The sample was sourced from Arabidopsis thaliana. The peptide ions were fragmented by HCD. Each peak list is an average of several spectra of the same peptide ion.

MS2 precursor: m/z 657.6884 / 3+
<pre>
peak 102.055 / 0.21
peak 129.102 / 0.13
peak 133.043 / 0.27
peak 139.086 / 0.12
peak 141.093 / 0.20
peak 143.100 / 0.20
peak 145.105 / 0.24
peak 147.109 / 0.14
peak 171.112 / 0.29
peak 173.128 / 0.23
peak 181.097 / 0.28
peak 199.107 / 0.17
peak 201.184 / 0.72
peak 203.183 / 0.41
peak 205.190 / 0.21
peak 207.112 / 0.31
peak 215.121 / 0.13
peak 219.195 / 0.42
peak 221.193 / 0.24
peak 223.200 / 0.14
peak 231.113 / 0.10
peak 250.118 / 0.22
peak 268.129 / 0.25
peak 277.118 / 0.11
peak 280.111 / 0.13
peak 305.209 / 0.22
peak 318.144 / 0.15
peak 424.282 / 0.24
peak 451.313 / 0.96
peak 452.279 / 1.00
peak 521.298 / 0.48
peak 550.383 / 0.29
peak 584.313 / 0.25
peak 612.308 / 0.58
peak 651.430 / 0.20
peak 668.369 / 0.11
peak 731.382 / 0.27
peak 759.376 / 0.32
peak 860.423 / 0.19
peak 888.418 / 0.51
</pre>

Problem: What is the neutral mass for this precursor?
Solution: The calculation (m/z − 1.00728) × 3 returns 1970.043 Da.

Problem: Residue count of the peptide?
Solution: 11 residues.

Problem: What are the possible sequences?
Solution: [+304.2054]-FC[+57.0215]FEPTSFTVK[+304.2054] (99%)

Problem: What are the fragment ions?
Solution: 102.055 [Imm-E] | 133.043 [Imm-C(cam)] | 305.209 [tag ion] | 424.282 [a1] | 451.313 [y1] | 452.279 [b1] | 550.383 [y2] | 584.313 [a2] | 612.308 [b2] | 651.430 [y3] | 731.382 [a3] | 759.376 [b3] | 860.423 [a4] | 888.418 [b4]

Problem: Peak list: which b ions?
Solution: b1, b2, b3 and b4.

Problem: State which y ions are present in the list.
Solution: y1, y2 and y3.

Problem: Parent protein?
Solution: Oxygen-evolving enhancer protein 1-1, chloroplastic (PSBO1, P23321), residues 136 to 146 (not unique: other genes encoding it, 1).

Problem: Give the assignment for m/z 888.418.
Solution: The peak at m/z 888.418 is b4: the first 4 residues (FCFE), charge 1+.